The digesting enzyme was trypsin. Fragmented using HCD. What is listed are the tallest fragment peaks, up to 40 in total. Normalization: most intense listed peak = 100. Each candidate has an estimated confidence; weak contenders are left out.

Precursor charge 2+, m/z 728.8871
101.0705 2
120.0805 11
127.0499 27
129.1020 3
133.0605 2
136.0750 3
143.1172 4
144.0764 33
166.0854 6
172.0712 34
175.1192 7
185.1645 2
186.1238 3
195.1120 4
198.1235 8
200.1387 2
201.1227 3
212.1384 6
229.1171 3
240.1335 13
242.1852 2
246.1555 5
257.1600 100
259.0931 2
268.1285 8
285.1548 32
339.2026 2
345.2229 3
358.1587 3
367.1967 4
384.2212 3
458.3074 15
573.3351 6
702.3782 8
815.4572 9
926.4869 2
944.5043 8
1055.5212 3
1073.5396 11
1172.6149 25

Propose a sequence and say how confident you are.
1. (+57.02)-NIVEEIEDLVAR, 85%
2. none of these, 15%

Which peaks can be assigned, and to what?
* 144.0764 = a1
* 172.0712 = b1
* 175.1192 = y1
* 201.1227 = internal-VE-CO
* 229.1171 = internal-VE
* 246.1555 = y2
* 257.1600 = a2
* 259.0931 = internal-EE
* 268.1285 = b2-NH3
* 285.1548 = b2
* 345.2229 = y3
* 358.1587 = internal-VEE
* 367.1967 = b3-NH3
* 384.2212 = b3
* 458.3074 = y4
* 573.3351 = y5
* 702.3782 = y6
* 815.4572 = y7
* 926.4869 = y8-H2O
* 944.5043 = y8
* 1055.5212 = y9-H2O
* 1073.5396 = y9
* 1172.6149 = y10

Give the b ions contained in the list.
b1, b2 and b3.